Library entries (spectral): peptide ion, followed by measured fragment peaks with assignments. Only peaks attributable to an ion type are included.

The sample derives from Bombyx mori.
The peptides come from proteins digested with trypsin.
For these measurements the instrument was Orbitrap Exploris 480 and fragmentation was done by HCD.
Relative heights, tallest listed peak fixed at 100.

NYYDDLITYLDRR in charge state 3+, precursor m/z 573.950
721.87:100[y11^2] 250.12:97[a2] 640.34:73[y10^2] 582.82:54[y9^2]
175.12:54[y1] 331.22:51[y2] 525.31:43[y8^2] 806.42:31[y6-17]
631.34:29[y10-18^2] 394.13:27[int. YDD] 468.77:18[y7^2] 166.11:18[y2^2]
412.23:18[y6^2] 803.41:14[y12^2] 344.15:13[int. DDL] 919.50:12[y7-17]
823.44:10[y6] 542.30:10[y4-17] 713.36:10[y11-17^2] 261.09:10[b2-17]
278.11:9[b2] 712.86:9[y11-18^2] 805.43:8[y6-18]
Conf.: high, 99%

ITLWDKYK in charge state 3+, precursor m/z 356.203
187.14:100[a2] 129.10:71[y1-18] 147.11:47[y1] 739.38:46[y5]
130.09:30[y1-17] 136.08:23[imm(Y)] 159.09:19[imm(W)] 553.30:17[y4]
197.13:13[b2-18] 215.14:12[b2] 438.27:12[y3] 593.27:11[int. WDKY]
310.18:11[y2] 430.21:6[int. WDK] 370.19:5[y5^2] 244.13:4[int. DK]
361.68:4[y5-17^2] 721.37:3[y5-18] 272.18:3[int. LW-28] 426.73:3[y6^2]
407.19:3[int. DKY] 477.26:3[y7^2] 292.17:3[y2-18] 302.11:2[int. WD]
300.17:2[int. LW] 852.47:2[y6]
Conf.: high, 99%

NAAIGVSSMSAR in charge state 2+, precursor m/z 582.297
794.38:100[y8] 186.09:58[b2] 257.13:50[b3] 907.47:44[y9]
978.50:29[y10] 158.09:27[a2] 129.10:26[int. GV-28] 638.29:26[y6]
175.12:26[y1] 240.10:11[b3-17] 737.36:11[y7] 157.13:9[int. AI-28]
143.12:9[int. IG-28] 229.13:8[a3] 242.15:7[int. AIG] 239.11:7[b3-18]
551.26:6[y5] 157.10:6[int. GV] 169.06:5[b2-17] 776.38:5[y8-18]
777.36:4[y8-17] 185.13:4[int. AI] 720.34:4[y7-17] 171.11:4[int. IG]
573.78:4[precursor-17^2] 316.16:3[y3-17] 246.16:3[y2]
Conf.: high, 99%